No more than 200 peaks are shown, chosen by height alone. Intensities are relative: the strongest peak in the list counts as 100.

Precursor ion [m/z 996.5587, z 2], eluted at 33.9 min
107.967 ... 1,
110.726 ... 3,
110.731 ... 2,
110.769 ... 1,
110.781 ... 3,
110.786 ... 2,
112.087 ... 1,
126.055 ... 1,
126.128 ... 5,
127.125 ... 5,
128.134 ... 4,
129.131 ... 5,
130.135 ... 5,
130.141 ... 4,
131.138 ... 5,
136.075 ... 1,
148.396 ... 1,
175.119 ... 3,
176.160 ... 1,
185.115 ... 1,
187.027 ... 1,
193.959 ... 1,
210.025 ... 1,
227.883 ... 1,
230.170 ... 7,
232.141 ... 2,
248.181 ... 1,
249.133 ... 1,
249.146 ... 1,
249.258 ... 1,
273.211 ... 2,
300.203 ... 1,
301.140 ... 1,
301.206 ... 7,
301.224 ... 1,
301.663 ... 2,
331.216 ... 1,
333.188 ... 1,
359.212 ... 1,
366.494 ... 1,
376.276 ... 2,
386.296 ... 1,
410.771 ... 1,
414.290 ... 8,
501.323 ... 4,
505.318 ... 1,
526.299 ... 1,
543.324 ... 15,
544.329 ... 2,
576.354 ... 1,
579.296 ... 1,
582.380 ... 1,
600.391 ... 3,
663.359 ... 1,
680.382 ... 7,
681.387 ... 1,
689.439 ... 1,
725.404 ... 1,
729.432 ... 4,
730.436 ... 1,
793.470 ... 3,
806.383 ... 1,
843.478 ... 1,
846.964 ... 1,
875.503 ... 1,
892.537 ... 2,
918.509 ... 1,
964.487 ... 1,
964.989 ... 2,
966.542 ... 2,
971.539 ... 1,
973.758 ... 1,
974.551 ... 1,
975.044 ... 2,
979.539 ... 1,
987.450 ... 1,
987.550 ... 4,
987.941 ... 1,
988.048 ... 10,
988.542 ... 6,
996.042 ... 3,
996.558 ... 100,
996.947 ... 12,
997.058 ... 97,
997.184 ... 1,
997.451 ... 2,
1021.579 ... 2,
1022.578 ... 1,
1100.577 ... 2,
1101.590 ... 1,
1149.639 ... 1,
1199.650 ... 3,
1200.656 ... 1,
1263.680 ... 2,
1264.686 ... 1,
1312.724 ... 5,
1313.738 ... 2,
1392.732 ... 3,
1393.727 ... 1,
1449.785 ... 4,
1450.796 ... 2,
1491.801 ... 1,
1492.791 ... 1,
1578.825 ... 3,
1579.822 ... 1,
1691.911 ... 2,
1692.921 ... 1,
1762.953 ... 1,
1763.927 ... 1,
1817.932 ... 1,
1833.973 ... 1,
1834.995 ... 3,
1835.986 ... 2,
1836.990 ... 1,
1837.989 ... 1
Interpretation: [TMT6plex]-ALSVENQEVIHPLTGR [very strong]
Molecular formula: C84[13C]4H147N24[15N]O27
Monoisotopic mass: 1991.1003 Da
Error: +1.3 ppm
Explained intensity: 83%
Backbone bonds with an ion: 14 of 15
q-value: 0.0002
From protein: Uncharacterized protein (DQK91_06345, A0A6P1ZM60)
Residues: 341-356
Organism: Oceanidesulfovibrio marinus
Peak labels: 112.087: imm(R-NH3); 126.128: tag reporter; 127.125: tag reporter; 128.134: tag reporter; 129.131: tag reporter; 130.135: tag reporter; 130.141: tag reporter; 131.138: tag reporter; 175.119: y1; 230.170: whole tag; 232.141: y2; 273.211: a1; 301.206: b1; 333.188: y3; 386.296: a2; 414.290: b2; 501.323: b3; 526.299: y5-NH3; 543.324: y5; 544.329: y5 iso1; 582.380: b4-H2O; 600.391: b4; 663.359: y6-NH3; 680.382: y6; 681.387: y6 iso1; 725.404: b11++; 729.432: b5; 730.436: b5 iso1; 793.470: y7; 843.478: b6; 875.503: y8-NH3; 892.537: y8; 971.539: b7; 987.550: precursor-H2O++; 988.048: precursor-NH3++; 988.542: precursor-NH3++ iso1; 996.558: precursor++; 997.058: precursor++ iso1; 1021.579: y9; 1022.578: y9 iso1; 1100.577: b8; 1101.590: b8 iso1; 1149.639: y10; 1199.650: b9; 1200.656: b9 iso1; 1263.680: y11; 1264.686: y11 iso1; 1312.724: b10; 1313.738: b10 iso1; 1392.732: y12; 1393.727: y12 iso1; 1449.785: b11; 1450.796: b11 iso1; 1491.801: y13; 1578.825: y14; 1579.822: y14 iso1; 1691.911: y15; 1692.921: y15 iso1

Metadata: The sample material stems from Oceanidesulfovibrio marinus. Conditions of this sample: run type: fraction series; strain: CS1; material: cells. Digestion of the proteins employed trypsin. Instrument used: Q Exactive Plus. Fragmentation used: HCD.